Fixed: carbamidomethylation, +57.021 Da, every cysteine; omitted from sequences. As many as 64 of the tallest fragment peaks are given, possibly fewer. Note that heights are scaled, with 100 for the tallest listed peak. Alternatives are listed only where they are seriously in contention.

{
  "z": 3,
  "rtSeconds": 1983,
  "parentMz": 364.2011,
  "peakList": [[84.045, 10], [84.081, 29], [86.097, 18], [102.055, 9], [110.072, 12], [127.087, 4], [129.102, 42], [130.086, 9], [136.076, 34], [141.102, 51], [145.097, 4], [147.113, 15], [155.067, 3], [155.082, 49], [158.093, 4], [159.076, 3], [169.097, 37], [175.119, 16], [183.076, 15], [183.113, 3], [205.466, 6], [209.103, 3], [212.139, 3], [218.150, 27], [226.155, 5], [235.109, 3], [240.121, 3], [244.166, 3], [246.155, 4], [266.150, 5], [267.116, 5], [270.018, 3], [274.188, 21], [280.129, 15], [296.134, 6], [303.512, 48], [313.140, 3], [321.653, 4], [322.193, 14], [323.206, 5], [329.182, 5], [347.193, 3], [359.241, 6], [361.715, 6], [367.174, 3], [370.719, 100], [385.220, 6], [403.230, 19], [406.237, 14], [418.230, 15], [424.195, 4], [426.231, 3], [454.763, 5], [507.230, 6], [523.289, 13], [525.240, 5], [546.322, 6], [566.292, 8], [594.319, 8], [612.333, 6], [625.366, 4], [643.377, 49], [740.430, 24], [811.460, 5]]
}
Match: [-18.0106]-EAPAPPKAEAK
Chance of being right: 0.75
Observed mass: 1089.581 Da
Assigned peaks: y7(2+) = 370.719, int AP-28 = 141.102, a2 = 155.082, y6 = 643.377, y9(3+) = 303.512, y1-18 = 129.102, int AP = 169.097, Imm-K-17 = 84.081, y2 = 218.150, y7 = 740.430, b3 = 280.129, b2 = 183.076, y1 = 147.113, y4 = 418.230, y6(2+) = 322.193, y8(2+) = 406.237, int PPKAE = 523.289, a1 = 84.045, Imm-E = 102.055, y1-17 = 130.086, y7-18(2+) = 361.715, y5 = 546.322, int PAP = 266.150, y9(2+) = 454.763, int PPK = 323.206, int PK = 226.155, y8 = 811.460, y3-18 = 329.182, y6-18 = 625.366, y3 = 347.193

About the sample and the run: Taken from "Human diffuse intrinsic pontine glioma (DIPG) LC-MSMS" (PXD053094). The sample was taken from Homo sapiens. Recorded for this sample: material: anti-Flag immunoprecipitate from whole-cell lysate; extract: Flag affinity pull-down, SDS-PAGE gel bands. Digestion of the proteins employed trypsin. Precursors were fragmented using HCD; instrument: Q Exactive HF.